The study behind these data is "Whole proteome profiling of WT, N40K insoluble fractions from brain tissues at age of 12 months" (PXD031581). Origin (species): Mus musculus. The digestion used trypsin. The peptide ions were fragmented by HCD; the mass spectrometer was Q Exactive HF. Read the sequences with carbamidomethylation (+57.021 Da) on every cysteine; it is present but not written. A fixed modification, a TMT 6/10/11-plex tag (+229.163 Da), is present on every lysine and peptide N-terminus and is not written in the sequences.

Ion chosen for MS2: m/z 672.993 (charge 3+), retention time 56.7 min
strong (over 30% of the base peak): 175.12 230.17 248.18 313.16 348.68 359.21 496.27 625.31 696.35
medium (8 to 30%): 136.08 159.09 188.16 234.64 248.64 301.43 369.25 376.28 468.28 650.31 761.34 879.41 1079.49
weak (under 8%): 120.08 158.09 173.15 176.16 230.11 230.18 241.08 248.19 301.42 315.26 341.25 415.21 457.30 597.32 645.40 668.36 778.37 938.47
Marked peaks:
175.12	y1
650.31	y5
778.37	y6
879.41	y7
1079.49	y9
359.21	b1
496.27	b2
248.64	b2^2
625.31	b3
313.16	b3^2
696.35	b4
348.68	b4^2
938.47	b6
158.09	y1-NH3
415.21	y3-NH3
761.34	y6-NH3
468.28	a2
597.32	a3
668.36	a4
230.11	int TQ
159.09	imm(W)
230.17	intact tag
Possible peptides:
  EHEALEEATQSMWAR, high, 99%
Modified residues: only the fixed ones
Elemental formula: C83[13C]4H134N23[15N]O29S
Explained intensity: 68%
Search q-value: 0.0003
Organism: Mus musculus